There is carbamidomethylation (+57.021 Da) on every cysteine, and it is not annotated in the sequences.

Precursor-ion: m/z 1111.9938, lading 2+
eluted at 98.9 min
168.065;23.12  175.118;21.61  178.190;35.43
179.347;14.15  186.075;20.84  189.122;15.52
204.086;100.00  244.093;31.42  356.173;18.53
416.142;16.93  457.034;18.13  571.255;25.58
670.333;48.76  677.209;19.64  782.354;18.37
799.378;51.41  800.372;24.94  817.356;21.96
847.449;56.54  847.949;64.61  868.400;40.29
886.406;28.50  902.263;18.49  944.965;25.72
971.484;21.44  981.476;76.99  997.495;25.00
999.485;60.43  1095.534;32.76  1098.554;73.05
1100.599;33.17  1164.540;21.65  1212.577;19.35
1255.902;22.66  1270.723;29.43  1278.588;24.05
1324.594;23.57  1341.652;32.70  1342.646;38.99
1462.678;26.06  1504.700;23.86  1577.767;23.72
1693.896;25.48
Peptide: FAHTNVESLVNEYDDNGEGI (99%)
Chemical formula: C95H139N25O37; Error: -1.5 ppm; Bonds covered: 11 of 19; Species: Homo sapiens; Cleavage: one end was not made by the enzyme
Fragment annotation:
189.122,y2
244.093,int GEG
356.173,b3
416.142,int DNGE
571.255,b5
670.333,b6
782.354,b7-NH3
799.378,b7
868.400,b8-H2O
886.406,b8
981.476,b9-H2O
999.485,b9
1098.554,b10
1212.577,b11
1324.594,b12-NH3
1341.652,b12
1342.646,b12 13C
1504.700,b13

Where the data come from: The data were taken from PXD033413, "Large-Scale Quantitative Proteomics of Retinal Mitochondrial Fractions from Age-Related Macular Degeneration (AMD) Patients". Sample species: Homo sapiens. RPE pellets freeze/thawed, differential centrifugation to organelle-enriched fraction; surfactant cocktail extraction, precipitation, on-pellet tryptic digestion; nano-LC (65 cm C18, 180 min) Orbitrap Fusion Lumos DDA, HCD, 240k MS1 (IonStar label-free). Conditions of this sample: material: retinal pigment epithelium, organelle-enriched fraction; clinical group: no AMD (Minnesota Grading System stage 1). Enzyme: trypsin. Instrument = Orbitrap Fusion Lumos.